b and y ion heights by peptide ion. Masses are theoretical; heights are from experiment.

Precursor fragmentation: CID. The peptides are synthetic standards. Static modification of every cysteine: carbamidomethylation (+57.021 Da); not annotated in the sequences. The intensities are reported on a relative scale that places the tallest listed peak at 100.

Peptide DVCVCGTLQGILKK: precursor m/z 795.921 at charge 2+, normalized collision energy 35
275.208; 3% = y2 | 375.133; 24% = b3 | 388.292; 12% = y3
474.202; 7% = b4 | 479.308; 1% = y9++ | 501.376; 4% = y4
558.397; 18% = y5 | 559.324; 12% = y10++ | 608.858; 13% = y11++
634.232; 6% = b5 | 686.456; 13% = y6 | 688.873; 100% = y12++
691.254; 5% = b6 | 722.868; 3% = b13++ | 738.407; 46% = y13++
799.540; 2% = y7 | 900.588; 10% = y8 | 905.386; 6% = b8
957.609; 47% = y9 | 1033.444; 6% = b9 | 1090.466; 6% = b10
1117.640; 80% = y10 | 1203.550; 13% = b11 | 1216.708; 30% = y11
1316.634; 14% = b12 | 1376.739; 6% = y12 | 1444.729; 2% = b13

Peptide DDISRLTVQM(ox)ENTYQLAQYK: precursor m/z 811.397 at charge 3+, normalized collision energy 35
310.176; 21% = y2 | 311.682; 7% = y5++ | 401.209; 4% = b7++
431.177; 4% = b4 | 438.235; 29% = y3 | 450.743; 4% = b8++
457.243; 4% = y7++ | 507.766; 7% = y8++ | 509.272; 46% = y4
514.772; 7% = b9++ | 564.788; 7% = y9++ | 587.278; 18% = b5
588.290; 29% = b10++ | 622.356; 39% = y5 | 629.309; 11% = y10++
652.811; 25% = b11++ | 700.362; 32% = b6 | 702.827; 29% = y11++
709.833; 32% = b12++ | 750.414; 68% = y6 | 760.357; 43% = b13++
766.856; 86% = y12++ | 801.410; 36% = b7 | 841.888; 14% = b14++
866.914; 21% = y14++ | 900.479; 100% = b8 | 905.917; 36% = b15++
913.478; 57% = y7 | 923.456; 14% = y15++ | 962.459; 61% = b16++
997.978; 71% = b17++ | 1001.507; 14% = y16++ | 1014.525; 29% = y8
1028.537; 36% = b9 | 1045.023; 39% = y17++ | 1062.007; 75% = b18++
1101.565; 11% = y18++ | 1128.568; 21% = y9 | 1143.539; 46% = b19++
1175.573; 11% = b10 | 1257.611; 18% = y10 | 1304.615; 14% = b11
1404.646; 7% = y11 | 1418.658; 4% = b12

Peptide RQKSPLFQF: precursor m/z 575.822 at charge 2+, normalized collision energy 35
166.086; 2% = y1 | 285.167; 8% = b2 | 294.145; 21% = y2
413.262; 24% = b3 | 429.253; 13% = b7++ | 441.213; 13% = y3
493.283; 100% = b8++ | 500.294; 24% = b4 | 554.297; 10% = y4
597.347; 2% = b5 | 651.350; 27% = y5 | 710.431; 50% = b6
738.382; 10% = y6 | 857.499; 90% = b7 | 866.477; 2% = y7
985.558; 3% = b8 | 994.536; 2% = y8

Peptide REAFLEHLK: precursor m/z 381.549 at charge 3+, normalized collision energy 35
130.602; 5% = y2++ | 147.113; 7% = y1 | 199.132; 8% = y3++
252.632; 2% = b4++ | 260.197; 12% = y2 | 263.653; 4% = y4++
286.151; 5% = b2 | 309.174; 1% = b5++ | 320.195; 28% = y5++
357.188; 58% = b3 | 393.729; 5% = y6++ | 397.256; 21% = y3
429.248; 2% = y7++ | 442.225; 42% = b7++ | 493.769; 2% = y8++
498.767; 10% = b8++ | 504.257; 100% = b4 | 526.298; 66% = y4
617.341; 15% = b5 | 639.382; 30% = y5 | 746.383; 9% = b6

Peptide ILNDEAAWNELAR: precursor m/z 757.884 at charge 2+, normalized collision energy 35
227.175; 2% = b2 | 246.156; 8% = y2 | 341.218; 5% = b3
359.240; 14% = y3 | 430.225; 4% = y7++ | 456.245; 9% = b4
465.743; 1% = y8++ | 488.283; 15% = y4 | 585.288; 12% = b5
602.326; 67% = y5 | 644.799; 19% = y11++ | 656.325; 15% = b6
701.341; 9% = y12++ | 727.362; 18% = b7 | 788.405; 100% = y6
859.442; 89% = y7 | 913.441; 17% = b8 | 930.479; 67% = y8
1027.484; 5% = b9 | 1059.522; 21% = y9 | 1156.527; 7% = b10
1174.549; 16% = y10 | 1269.611; 10% = b11 | 1288.592; 31% = y11
1340.648; 9% = b12

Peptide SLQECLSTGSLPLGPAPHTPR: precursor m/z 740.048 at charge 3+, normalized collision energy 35
272.172; 3% = y2 | 304.169; 16% = y5++ | 329.182; 4% = b3
373.219; 3% = y3 | 388.214; 6% = y7++ | 416.725; 12% = y8++
458.225; 8% = b4 | 473.267; 3% = y9++ | 510.278; 3% = y4
521.793; 72% = y10++ | 578.335; 14% = y11++ | 607.331; 10% = y5
618.255; 13% = b5 | 621.851; 23% = y12++ | 650.362; 80% = y13++
678.368; 9% = y6 | 700.886; 35% = y14++ | 731.339; 95% = b6
744.402; 4% = y15++ | 775.421; 16% = y7 | 800.944; 51% = y16++
818.371; 9% = b7 | 832.442; 17% = y8 | 880.959; 76% = y17++
919.419; 11% = b8 | 923.462; 9% = b18++ | 945.526; 100% = y9
973.986; 4% = b19++ | 976.440; 5% = b9 | 1009.510; 71% = y19++
1022.512; 6% = b20++ | 1042.579; 19% = y10 | 1063.472; 3% = b10
1066.052; 1% = y20++ | 1155.663; 1% = y11 | 1176.557; 7% = b11
1242.695; 2% = y12 | 1386.693; 2% = b13

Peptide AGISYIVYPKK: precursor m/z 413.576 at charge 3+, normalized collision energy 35
129.066; 6% = b2 | 242.150; 6% = b3 | 268.166; 5% = y4++
317.700; 3% = y5++ | 329.182; 2% = b4 | 372.261; 7% = y3
374.242; 3% = y6++ | 455.773; 17% = y7++ | 492.245; 2% = b5
499.289; 75% = y8++ | 535.324; 9% = y4 | 546.808; 4% = b10++
555.832; 64% = y9++ | 584.342; 100% = y10++ | 605.329; 4% = b6
634.392; 8% = y5 | 704.398; 3% = b7 | 747.476; 3% = y6

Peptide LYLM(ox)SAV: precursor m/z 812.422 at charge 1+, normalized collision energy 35
277.155; 2% = b2 | 390.239; 3% = b3 | 423.191; 7% = y4
536.275; 18% = y5 | 537.274; 17% = b4 | 624.306; 10% = b5
695.343; 100% = b6 | 699.338; 2% = y6

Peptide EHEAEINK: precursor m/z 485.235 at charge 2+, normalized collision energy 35
267.109; 33% = b2 | 374.240; 17% = y3 | 420.714; 17% = y7++
467.188; 83% = b4 | 503.282; 33% = y4 | 574.320; 33% = y5
703.362; 100% = y6